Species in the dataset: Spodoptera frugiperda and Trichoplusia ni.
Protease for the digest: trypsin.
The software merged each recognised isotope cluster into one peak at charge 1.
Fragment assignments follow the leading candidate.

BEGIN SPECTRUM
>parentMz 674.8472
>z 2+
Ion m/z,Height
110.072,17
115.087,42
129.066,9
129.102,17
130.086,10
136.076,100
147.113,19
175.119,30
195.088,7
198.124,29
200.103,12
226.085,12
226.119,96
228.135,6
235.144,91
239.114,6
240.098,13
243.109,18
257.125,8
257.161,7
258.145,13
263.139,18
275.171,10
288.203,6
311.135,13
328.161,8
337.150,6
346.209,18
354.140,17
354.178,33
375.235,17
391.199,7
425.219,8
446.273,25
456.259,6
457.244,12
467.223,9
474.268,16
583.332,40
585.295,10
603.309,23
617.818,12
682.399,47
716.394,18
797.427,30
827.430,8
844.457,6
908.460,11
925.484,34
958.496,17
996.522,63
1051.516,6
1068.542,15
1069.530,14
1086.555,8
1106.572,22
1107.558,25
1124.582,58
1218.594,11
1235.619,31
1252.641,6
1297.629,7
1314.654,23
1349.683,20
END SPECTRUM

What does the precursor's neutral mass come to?
1347.680 Da, i.e. (m/z − 1.00728) × 2.

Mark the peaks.
129.10: y1-H2O | 130.09: y1-NH3 | 136.08: immonium Y | 147.11: y1 | 235.14: a2 | 257.16: y2-H2O | 258.15: y2-NH3 | 263.14: b2 | 275.17: y2 | 328.16: internal QAQ | 346.21: y3 | 391.20: b3 | 456.26: y4-H2O | 457.24: y4-NH3 | 474.27: y4 | 585.30: y5-H2O | 603.31: y5 | 716.39: y6 | 827.43: y7-NH3 | 844.46: y7 | 958.50: y8 | 1068.54: y9-H2O | 1069.53: y9-NH3 | 1086.56: y9

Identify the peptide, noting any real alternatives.
YVQNQLEQAQK (confident, 99%)